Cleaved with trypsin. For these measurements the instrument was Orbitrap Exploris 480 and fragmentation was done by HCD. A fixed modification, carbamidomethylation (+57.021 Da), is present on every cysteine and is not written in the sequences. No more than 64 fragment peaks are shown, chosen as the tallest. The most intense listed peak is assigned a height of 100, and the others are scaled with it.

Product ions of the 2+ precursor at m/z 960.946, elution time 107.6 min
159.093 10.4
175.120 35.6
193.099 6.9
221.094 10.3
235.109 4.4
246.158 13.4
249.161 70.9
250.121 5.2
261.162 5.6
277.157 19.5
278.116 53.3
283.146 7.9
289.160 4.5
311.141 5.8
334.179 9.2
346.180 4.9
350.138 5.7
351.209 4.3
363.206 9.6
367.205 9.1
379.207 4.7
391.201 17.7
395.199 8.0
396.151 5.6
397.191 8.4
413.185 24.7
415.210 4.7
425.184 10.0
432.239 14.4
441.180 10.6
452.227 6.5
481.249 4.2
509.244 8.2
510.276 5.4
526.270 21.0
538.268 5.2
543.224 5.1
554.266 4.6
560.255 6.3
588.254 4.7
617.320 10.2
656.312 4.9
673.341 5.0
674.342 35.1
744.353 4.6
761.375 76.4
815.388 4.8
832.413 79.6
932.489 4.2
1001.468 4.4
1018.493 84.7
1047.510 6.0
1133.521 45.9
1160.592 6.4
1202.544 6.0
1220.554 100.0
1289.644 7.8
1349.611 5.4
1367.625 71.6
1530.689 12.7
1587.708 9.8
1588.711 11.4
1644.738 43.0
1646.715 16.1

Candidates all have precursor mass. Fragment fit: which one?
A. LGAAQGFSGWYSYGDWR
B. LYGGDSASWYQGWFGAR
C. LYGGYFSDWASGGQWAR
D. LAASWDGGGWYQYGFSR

Option C.

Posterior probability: 99%
Marked peaks:
159.093  immonium W
175.120  y1
193.099  internal-YG-28
221.094  internal-YG
235.109  internal-FS
246.158  y2
249.161  a2
277.157  b2
278.116  internal-YGG
283.146  internal-YF-28
311.141  internal-YF
334.179  b3
350.138  internal-FSD
363.206  a4
391.201  b4
415.210  y3-17
425.184  internal-GGYF
432.239  y3
441.180  internal-YGGY
526.270  a5
554.266  b5
617.320  y5
674.342  y6
744.353  y7-17
761.375  y7
815.388  y8-17
832.413  y8
1001.468  y9-17
1018.493  y9
1133.521  y10
1202.544  y11-18
1220.554  y11
1349.611  y12-18
1367.625  y12
1530.689  y13
1587.708  y14
1588.711  y14+i
1644.738  y15